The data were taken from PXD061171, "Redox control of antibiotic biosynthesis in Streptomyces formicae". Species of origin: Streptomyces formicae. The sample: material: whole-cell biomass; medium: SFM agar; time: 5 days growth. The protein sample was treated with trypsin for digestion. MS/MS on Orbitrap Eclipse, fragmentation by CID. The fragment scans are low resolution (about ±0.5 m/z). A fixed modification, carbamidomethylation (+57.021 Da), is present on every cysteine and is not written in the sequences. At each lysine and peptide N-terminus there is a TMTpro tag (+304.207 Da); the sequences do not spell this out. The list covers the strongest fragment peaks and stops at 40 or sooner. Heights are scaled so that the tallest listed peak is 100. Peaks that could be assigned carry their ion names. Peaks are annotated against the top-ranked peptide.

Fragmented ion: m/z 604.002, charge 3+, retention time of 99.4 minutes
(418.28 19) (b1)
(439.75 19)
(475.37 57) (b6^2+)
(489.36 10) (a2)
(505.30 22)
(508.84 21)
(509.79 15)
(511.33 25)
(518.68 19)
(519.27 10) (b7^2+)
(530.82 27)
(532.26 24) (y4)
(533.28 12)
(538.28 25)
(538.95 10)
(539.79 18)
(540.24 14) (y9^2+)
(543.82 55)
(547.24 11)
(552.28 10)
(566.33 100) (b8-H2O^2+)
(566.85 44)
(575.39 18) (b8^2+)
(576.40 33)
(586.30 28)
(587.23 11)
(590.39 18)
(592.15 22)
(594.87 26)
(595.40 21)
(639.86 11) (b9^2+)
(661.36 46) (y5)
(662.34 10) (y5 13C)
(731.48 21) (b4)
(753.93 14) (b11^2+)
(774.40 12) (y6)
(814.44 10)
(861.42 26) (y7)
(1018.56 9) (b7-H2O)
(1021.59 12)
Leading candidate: IVVDFASLEDLER
Conf.: 99%
Lower-ranked matches: -
Modifications: only the fixed ones; Chemical formula: C75[13C]7H133N17[15N]2O26; Calculated mass: 1808.9845 Da; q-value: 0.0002; Stretches of unproven order: V2-D4, F5-A6, D10-L11, E12-R13